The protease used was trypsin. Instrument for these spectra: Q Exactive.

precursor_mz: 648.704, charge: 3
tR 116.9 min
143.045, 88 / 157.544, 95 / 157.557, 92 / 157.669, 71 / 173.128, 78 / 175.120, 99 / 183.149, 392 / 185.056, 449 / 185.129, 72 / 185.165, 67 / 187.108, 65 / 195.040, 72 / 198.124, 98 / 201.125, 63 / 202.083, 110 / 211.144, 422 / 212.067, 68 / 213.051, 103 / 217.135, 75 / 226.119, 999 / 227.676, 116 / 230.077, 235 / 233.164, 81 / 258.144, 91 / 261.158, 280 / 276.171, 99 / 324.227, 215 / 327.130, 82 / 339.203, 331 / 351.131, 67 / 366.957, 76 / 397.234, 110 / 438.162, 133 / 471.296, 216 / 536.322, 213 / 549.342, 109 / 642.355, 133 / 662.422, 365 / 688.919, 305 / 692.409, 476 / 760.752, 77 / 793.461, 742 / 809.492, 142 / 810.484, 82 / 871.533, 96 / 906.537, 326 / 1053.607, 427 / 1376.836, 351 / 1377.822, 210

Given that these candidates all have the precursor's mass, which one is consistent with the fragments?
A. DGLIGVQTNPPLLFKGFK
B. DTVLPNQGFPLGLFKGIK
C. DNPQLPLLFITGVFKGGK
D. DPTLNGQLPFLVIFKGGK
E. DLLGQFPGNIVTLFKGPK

C = DNPQLPLLFITGVFKGGK.

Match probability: 0.99
Explained peaks: 183.149 [int. LP-28]; 187.108 [y2-17]; 198.124 [int. PQ-28]; 202.083 [a2]; 211.144 [int. LP]; 212.067 [b2-18]; 213.051 [b2-17]; 226.119 [int. PQ]; 230.077 [b2]; 258.144 [int. TGV]; 261.158 [y3]; 276.171 [int. FK]; 324.227 [int. LPL]; 327.130 [b3]; 339.203 [int. PQL]; 397.234 [y8^2]; 438.162 [b4-17]; 471.296 [int. PLLF]; 536.322 [y5]; 549.342 [int. PQLPL]; 662.422 [int. PQLPLL]; 688.919 [y13^2]; 692.409 [y7]; 793.461 [y8]; 809.492 [y15^2]; 906.537 [y9]; 1053.607 [y10]; 1376.836 [y13]